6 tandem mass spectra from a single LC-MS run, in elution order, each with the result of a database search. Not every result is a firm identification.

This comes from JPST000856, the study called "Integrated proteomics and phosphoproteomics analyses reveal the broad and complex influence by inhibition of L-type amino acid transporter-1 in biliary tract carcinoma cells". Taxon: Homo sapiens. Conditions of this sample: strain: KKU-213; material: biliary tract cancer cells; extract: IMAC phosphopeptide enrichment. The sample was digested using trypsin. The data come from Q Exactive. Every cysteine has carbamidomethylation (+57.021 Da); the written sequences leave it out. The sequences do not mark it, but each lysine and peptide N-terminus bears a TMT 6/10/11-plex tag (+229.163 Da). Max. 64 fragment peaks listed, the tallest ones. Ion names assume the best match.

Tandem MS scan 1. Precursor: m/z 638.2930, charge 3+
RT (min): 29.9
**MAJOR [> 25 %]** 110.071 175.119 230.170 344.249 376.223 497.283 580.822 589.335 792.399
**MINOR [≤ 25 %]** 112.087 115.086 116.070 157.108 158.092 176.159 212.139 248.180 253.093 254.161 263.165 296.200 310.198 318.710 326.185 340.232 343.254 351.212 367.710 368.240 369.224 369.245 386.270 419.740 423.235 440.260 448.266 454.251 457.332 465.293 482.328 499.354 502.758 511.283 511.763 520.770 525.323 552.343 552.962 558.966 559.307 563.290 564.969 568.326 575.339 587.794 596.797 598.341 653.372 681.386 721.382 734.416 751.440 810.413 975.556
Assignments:
175.119,y1
525.323,y4
263.165,y4++
343.254,b1
499.354,b2
318.710,b3++
751.440,b4
376.223,b4++
419.740,b5++
157.108,y1-H2O
158.092,y1-NH3
810.413,y7-H3PO4
482.328,b2-NH3
310.198,b3-NH3++
734.416,b4-NH3
367.710,b4-NH3++
454.251,b6-H3PO4++
511.763,b7-H3PO4++
351.212,int. PPR
110.071,H immonium
112.087,R-NH3 immonium
230.170,cleaved tag
Possible peptides:
1. IRHDSS(+79.97)DTS(+79.97)PPRR, probability 0.70
2. IRHDSS(+79.97)DT(+79.97)SPPRR, probability 0.15
3. IRHDSSDT(+79.97)S(+79.97)PPRR, probability 0.05
The fragments leave the site open.

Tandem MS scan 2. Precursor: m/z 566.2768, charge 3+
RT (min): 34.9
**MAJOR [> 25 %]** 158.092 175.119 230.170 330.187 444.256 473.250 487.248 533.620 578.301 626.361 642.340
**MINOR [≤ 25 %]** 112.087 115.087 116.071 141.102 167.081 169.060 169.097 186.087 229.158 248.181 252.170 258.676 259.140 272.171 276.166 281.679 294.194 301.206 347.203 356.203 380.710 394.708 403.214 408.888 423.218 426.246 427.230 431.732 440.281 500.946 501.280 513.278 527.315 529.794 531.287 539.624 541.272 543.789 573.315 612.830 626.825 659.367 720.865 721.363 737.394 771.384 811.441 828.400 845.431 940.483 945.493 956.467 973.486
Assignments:
175.119,y1
276.166,y2
347.203,y3
444.256,y4
301.206,b1
229.158,b2++
659.367,b4
330.187,b4++
394.708,b5++
845.431,b6
423.218,b6++
973.486,b7
487.248,b7++
543.789,b8++
158.092,y1-NH3
259.140,y2-NH3
426.246,y4-H2O
427.230,y4-NH3
513.278,y5-H3PO4
626.361,y6-H3PO4
811.441,y8-H3PO4
940.483,y9-H3PO4
440.281,b2-NH3
527.315,b3-NH3
642.340,b4-NH3
771.384,b5-NH3
828.400,b6-NH3
956.467,b7-NH3
578.301,b9-H3PO4++
626.825,b10-H3PO4++
945.493,a7
533.620,p-H3PO4+++
141.102,int. PA-CO
169.097,int. PA
186.087,int. GQ
112.087,R-NH3 immonium
230.170,cleaved tag
Possible peptides:
1. ARSDEGQLS(+79.97)PATR, probability 0.99
Theoretical neutral mass: 1695.8144 Da; Precursor mass error: -3.4 ppm; Matched intensity: 70%

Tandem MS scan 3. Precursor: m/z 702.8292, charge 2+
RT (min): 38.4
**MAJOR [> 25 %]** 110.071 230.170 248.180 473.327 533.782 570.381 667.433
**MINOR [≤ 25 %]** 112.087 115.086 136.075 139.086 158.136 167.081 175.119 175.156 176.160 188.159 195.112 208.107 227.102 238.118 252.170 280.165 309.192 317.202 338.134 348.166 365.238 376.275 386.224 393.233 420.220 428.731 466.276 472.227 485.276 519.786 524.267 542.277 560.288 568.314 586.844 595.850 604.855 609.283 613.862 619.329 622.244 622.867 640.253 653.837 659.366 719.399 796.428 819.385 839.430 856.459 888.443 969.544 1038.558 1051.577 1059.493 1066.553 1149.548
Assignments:
376.275,y1
473.327,y2
570.381,y3
667.433,y4
317.202,b1
386.224,b2-H3PO4
640.253,b4-H3PO4
653.837,p-H3PO4++
230.170,cleaved tag
Possible peptides:
1. SS(+79.97)SS(+79.97)PPPK, probability 0.50
2. SSS(+79.97)S(+79.97)PPPK, probability 0.25
3. SS(+79.97)S(+79.97)SPPPK, probability 0.10
The fragments leave the site open.

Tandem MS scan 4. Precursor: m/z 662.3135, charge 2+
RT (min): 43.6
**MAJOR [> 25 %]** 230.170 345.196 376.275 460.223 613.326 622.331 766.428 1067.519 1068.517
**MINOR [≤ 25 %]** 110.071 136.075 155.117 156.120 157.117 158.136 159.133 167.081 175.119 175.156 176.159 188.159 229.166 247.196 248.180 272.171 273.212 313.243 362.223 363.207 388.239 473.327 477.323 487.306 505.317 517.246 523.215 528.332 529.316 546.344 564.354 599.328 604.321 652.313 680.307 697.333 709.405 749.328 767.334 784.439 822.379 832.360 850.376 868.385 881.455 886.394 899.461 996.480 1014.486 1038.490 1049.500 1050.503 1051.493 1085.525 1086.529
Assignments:
376.275,y1
477.323,y2
345.196,b1
460.223,b2
517.246,b3
680.307,b4
546.344,y3-H3PO4
709.405,y4-H3PO4
766.428,y5-H3PO4
881.455,y6-H3PO4
749.328,b5-H3PO4
850.376,b6-H3PO4
652.313,a4
613.326,p-H3PO4++
136.075,Y immonium
230.170,cleaved tag
Possible peptides:
1. DDGYS(+79.97)TK, probability 0.95
Theoretical neutral mass: 1322.6161 Da; Precursor mass error: -2.8 ppm; Matched intensity: 52%

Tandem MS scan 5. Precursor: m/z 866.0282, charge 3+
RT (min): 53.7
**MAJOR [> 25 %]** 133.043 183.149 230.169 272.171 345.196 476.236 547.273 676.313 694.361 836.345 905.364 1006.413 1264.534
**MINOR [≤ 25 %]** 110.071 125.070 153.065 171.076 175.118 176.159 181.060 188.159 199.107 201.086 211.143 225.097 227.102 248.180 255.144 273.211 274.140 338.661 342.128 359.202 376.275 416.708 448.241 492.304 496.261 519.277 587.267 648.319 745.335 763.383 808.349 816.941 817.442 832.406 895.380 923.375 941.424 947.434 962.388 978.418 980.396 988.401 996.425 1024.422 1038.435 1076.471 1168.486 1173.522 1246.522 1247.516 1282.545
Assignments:
175.118,y1
272.171,y2
359.202,y3
496.261,y4
694.361,y6
345.196,b1
476.236,b2
547.273,b3
676.313,b4
836.345,b5
923.375,b6
1024.422,b7
255.144,y2-NH3
763.383,y7-H3PO4
1038.435,y9-H3PO4
1264.534,y11-H3PO4
905.364,b6-H2O
1006.413,b7-H2O
448.241,a2
519.277,a3
648.319,a4
808.349,a5
895.380,a6
996.425,a7
183.149,int. PL-CO
199.107,int. TP
201.086,int. AE
211.143,int. PL
225.097,int. HS
227.102,int. PE
342.128,int. PED
110.071,H immonium
133.043,C(cam) immonium
230.169,cleaved tag
Possible peptides:
1. DMAECSTPLPEDCS(+79.97)PTHSPR, probability 0.98
Theoretical neutral mass: 2595.0644 Da; Precursor mass error: -0.6 ppm; Matched intensity: 76%

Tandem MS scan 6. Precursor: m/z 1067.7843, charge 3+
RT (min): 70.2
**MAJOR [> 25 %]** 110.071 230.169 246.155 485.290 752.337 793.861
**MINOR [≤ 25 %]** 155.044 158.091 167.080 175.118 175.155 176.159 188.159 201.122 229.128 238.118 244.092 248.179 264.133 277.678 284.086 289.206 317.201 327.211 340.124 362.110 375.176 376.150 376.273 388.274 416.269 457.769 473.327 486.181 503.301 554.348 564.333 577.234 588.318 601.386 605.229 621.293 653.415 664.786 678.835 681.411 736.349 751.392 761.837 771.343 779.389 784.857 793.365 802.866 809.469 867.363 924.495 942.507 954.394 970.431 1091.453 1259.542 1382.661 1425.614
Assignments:
175.118,y1
246.155,y2
621.293,y5
752.337,y6
867.363,y7
954.394,y8
1091.453,y9
1259.542,y11
317.201,b1
416.269,b2
779.389,b5
158.091,y1-NH3
229.128,y2-NH3
664.786,y12-H3PO4++
1425.614,y13-H3PO4
761.837,y14-H3PO4++
485.290,b3-H3PO4
681.411,b5-H3PO4
809.469,b6-H3PO4
924.495,b7-H3PO4
1382.661,b11-H3PO4
289.206,a1
388.274,a2
751.392,a5
244.092,int. QD
340.124,int. HSD
362.110,int. PPS(+79.97)
376.150,int. PYD
110.071,H immonium
230.169,cleaved tag
Possible peptides:
1. SVS(+79.97)PVQDLDDDTPPS(+79.97)PAHSDMPYDAR, probability 0.98
Theoretical neutral mass: 3200.3250 Da; Precursor mass error: +1.9 ppm; Matched intensity: 66%